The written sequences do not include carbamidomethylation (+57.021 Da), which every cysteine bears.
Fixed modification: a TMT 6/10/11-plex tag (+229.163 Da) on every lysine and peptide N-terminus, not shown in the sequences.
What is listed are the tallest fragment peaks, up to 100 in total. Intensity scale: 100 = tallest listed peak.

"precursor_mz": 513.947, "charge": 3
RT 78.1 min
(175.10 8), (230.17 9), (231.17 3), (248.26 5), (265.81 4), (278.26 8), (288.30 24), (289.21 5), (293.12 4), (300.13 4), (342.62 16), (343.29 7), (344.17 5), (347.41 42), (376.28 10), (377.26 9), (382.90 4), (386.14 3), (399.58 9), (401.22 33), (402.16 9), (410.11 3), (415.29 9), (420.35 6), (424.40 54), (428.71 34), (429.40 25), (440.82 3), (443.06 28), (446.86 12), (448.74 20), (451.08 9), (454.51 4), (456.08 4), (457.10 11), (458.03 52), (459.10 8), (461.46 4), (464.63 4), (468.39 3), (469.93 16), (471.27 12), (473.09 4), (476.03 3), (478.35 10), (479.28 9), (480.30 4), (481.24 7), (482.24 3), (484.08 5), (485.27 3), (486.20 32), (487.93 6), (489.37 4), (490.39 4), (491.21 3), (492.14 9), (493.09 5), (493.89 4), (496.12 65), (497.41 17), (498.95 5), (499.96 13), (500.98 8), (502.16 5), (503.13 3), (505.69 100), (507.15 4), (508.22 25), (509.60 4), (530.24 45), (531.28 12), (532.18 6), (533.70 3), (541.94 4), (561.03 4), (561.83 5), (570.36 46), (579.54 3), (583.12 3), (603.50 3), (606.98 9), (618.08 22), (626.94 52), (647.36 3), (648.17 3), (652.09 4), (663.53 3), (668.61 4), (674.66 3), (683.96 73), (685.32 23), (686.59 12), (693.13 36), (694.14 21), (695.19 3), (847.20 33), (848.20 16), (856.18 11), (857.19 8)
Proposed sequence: DLPEYYELIR (almost certain, 99%)
Monoisotopic mass: 1538.8183 Da
Intensity explained: 50%
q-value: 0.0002
Protein match: SWI/SNF-related matrix-associated actin-dependent regulator of chromatin subfamily A member 2 (Smarca2, Q6DIC0)
Protein positions: 1422-1431
Taxon: Mus musculus
Observed mass: 1538.819 Da
Interpreted peaks: 347.41 -> y(5)(2+), 401.22 -> y(3), 402.16 -> y(3) M+1, 415.29 -> b(5)-18(2+), 424.40 -> b(5)(2+), 428.71 -> y(6)(2+), 458.03 -> b(2), 459.10 -> b(2) M+1, 505.69 -> b(6)(2+), 530.24 -> y(4), 531.28 -> y(4) M+1, 570.36 -> b(7)(2+), 626.94 -> b(8)(2+), 683.96 -> b(4), 693.13 -> y(5), 694.14 -> y(5) M+1, 847.20 -> b(5), 848.20 -> b(5) M+1, 856.18 -> y(6), 857.19 -> y(6) M+1

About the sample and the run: The sample was prepared from Mus musculus. The proteins underwent trypsin digestion. The experiment used CID for fragmentation. The fragment scans are low resolution (about ±0.5 m/z).